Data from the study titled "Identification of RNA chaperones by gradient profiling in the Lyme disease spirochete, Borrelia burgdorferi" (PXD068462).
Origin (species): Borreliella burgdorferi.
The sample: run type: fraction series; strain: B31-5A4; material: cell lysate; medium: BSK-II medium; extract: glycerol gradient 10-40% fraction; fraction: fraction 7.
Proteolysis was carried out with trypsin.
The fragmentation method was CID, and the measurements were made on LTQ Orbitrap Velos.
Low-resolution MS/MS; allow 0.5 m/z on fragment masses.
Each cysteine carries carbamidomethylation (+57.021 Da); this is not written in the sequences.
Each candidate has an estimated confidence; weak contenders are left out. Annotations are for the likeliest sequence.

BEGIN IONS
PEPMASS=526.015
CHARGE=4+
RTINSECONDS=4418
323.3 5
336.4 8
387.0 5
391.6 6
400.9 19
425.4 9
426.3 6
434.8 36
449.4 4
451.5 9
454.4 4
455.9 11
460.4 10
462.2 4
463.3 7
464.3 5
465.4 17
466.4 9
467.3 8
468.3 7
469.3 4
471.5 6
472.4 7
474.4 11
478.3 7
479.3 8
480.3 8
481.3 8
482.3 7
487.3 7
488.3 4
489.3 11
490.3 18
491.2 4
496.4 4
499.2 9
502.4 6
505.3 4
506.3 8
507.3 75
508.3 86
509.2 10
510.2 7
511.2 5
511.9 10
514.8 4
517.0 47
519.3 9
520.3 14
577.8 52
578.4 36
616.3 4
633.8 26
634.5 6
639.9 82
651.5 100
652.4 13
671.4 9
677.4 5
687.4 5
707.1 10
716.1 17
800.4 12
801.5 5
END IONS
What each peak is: 455.9: y(7)^2; 520.3: y(8)^2; 577.8: y(9)^2; 651.5: y(10)^2; 434.8: y(10)^3; 716.1: y(11)^2; 499.2: b(5); 671.4: b(7); 336.4: b(7)^2; 800.4: b(8); 400.9: b(8)^2; 474.4: b(9)^2; 481.3: b(5)-18; 465.4: b(9)-18^2; 639.9: b(12)^2 or y(16)^3; 801.5: b(8) isotope
Sequence: AIRTGGDEFDESIIKYMR 0.99
Modified residues: none
Matched intensity: 42%
Bonds covered: 6 of 17
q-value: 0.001
From protein: Cell shape-determining protein MreB (mreB, O51657)
Measured neutral mass: 2100.031 Da